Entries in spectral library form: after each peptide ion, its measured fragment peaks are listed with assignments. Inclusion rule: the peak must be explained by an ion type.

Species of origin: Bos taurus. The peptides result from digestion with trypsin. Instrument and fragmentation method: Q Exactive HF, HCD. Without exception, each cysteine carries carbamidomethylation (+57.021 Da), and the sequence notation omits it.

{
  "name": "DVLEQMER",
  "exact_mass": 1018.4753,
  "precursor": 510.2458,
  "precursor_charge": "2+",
  "peakList": [[158.091,183,"y1-NH3"],[175.119,892,"y1"],[187.108,999,"a2"],[215.103,466,"b2"],[304.158,130,"y2"],[435.202,106,"y3"],[546.231,122,"y4-NH3"],[563.261,341,"y4"],[692.305,516,"y5"],[805.388,668,"y6"]]
}
Certainty: secure, 99%

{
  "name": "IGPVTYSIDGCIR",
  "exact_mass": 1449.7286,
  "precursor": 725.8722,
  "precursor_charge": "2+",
  "peakList": [[143.118,216,"a2"],[171.113,279,"b2"],[175.120,410,"y1"],[254.150,148,"internal GPV"],[268.166,175,"b3"],[280.167,129,"internal PVT-H2O"],[298.177,170,"internal PVT"],[450.275,136,"b5-H2O"],[505.258,430,"y4"],[620.284,191,"y5"],[718.385,124,"b7"],[733.360,140,"y6"],[820.394,576,"y7"],[983.456,669,"y8"],[1084.510,999,"y9"],[1183.566,119,"y10"]]
}
Certainty: secure, 99%

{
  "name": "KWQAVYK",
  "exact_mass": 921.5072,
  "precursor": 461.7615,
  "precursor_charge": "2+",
  "peakList": [[147.113,999,"y1"],[159.092,389,"imm(W)"],[292.165,132,"y2-H2O"],[298.155,216,"b2-NH3"],[299.171,270,"internal QAV"],[310.177,664,"y2"],[386.182,329,"internal WQA"],[409.243,172,"y3"],[443.240,113,"b3"],[453.247,330,"precursor-NH3++"],[480.283,261,"y4"],[497.250,178,"b4-NH3"],[514.280,113,"b4"],[585.350,97,"a5"],[591.316,188,"y5-NH3"],[608.342,302,"y5"],[613.349,260,"b5"],[776.411,101,"b6"],[794.420,724,"y6"]]
}
Certainty: secure, 99%

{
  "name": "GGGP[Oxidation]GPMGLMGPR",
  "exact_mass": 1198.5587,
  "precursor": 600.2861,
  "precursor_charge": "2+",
  "peakList": [[175.119,202,"y1"],[228.098,84,"internal GGP[Oxidation]"],[257.126,71,"a4"],[272.172,80,"y2"],[285.119,145,"b4"],[312.167,75,"y3-NH3"],[314.145,85,"a5"],[324.131,111,"b5-H2O"],[329.194,444,"y3"],[342.142,234,"b5"],[429.721,359,"y8++"],[456.188,71,"internal P[Oxidation]GPMG"],[460.235,458,"y4"],[514.755,518,"y10++"],[573.321,175,"y5"],[630.337,999,"y6"],[722.332,93,"b9-H2O"],[761.384,260,"y7"],[858.433,922,"y8"],[915.451,579,"y9"]]
}
Certainty: secure, 99%

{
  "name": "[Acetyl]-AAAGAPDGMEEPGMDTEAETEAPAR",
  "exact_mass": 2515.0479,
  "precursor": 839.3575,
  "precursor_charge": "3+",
  "peakList": [[175.119,95,"y1"],[185.092,396,"b2"],[200.103,109,"internal AAG"],[213.087,55,"internal PD"],[228.134,84,"a3"],[256.129,379,"b3"],[270.109,98,"internal PDG"],[313.151,999,"b4"],[343.209,221,"y3"],[384.187,192,"b5"],[401.147,122,"internal PDGM"],[414.245,182,"y4"],[530.190,129,"internal PDGME"],[543.290,90,"y5"],[644.337,111,"y6"],[659.237,261,"internal PDGMEE"],[737.825,99,"y14++"],[773.378,68,"y7"],[844.408,160,"y8"],[973.466,77,"y9"],[1074.502,91,"y10"],[1457.627,64,"y14-NH3"],[1474.643,236,"y14"]]
}
Certainty: secure, 99%

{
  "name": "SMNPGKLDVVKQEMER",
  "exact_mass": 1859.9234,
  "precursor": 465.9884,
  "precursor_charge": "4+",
  "peakList": [[175.119,624,"y1"],[191.085,999,"a2"],[219.080,306,"b2"],[269.123,79,"internal NPG"],[283.178,164,"internal PGK"],[304.163,84,"y2"],[410.704,127,"y6++"],[435.201,143,"y3"],[510.275,157,"y13+++"],[511.288,102,"internal PGKLD"],[564.246,285,"y4"],[610.359,123,"internal PGKLDV"],[623.822,77,"y10++"],[675.278,83,"y5-NH3"],[692.302,682,"y5"],[716.382,211,"y12++"],[820.404,322,"y6"]]
}
Certainty: secure, 99%